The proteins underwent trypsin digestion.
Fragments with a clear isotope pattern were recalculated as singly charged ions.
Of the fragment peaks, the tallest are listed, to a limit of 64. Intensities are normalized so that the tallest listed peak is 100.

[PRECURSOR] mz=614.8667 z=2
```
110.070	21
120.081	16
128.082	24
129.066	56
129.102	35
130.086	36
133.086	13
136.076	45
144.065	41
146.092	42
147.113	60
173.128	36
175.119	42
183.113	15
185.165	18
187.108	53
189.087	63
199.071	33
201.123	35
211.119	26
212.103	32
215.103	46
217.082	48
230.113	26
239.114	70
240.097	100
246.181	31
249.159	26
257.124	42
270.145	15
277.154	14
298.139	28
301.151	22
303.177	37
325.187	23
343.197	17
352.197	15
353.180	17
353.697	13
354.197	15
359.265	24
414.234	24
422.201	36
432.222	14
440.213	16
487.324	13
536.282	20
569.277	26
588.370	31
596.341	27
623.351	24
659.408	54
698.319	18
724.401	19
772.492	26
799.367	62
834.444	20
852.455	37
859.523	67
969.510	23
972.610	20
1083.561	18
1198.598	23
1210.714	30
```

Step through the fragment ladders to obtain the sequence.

Precursor m/z 614.8667, charge 2+, neutral mass 1227.719 Da.

Starting from water plus a proton (19.018), the y series reads from the C-terminus:
y1 147.113: +128.095 = K
y2 246.181: +99.068 = V
y3 359.265: +113.084 = L/I
y4 487.324: +128.059 = Q
y5 588.370: +101.046 = T
y6 659.408: +71.038 = A
y7 772.492: +113.084 = L/I
y8 859.523: +87.031 = S
y9 972.610: +113.087 = L/I
How far from the last y ion to MH+? 256.12 = a gap consistent with Q + Q

These singly charged ions give only part of the sequence: {256.12}LSLATQLVK. Leu and Ile weigh the same, so both are written L.

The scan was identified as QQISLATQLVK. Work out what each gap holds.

256.12 = QQ (calculated 256.117)
Calculated mass 1227.719 Da; observed 1227.719 Da.

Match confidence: 99%
Peak labels: 147.113 -> y1, 246.181 -> y2, 359.265 -> y3, 487.324 -> y4, 588.370 -> y5, 659.408 -> y6, 772.492 -> y7, 859.523 -> y8, 972.610 -> y9, 257.124 -> b2, 129.102 -> y1-H2O, 130.086 -> y1-NH3, 239.114 -> b2-H2O, 240.097 -> b2-NH3, 352.197 -> b3-H2O, 353.180 -> b3-NH3, 440.213 -> b4-NH3, 623.351 -> b6-H2O, 724.401 -> b7-H2O, 852.455 -> b8-H2O, 301.151 -> internal ATQ, 325.187 -> internal TQL-H2O, 343.197 -> internal TQL, 414.234 -> internal LATQ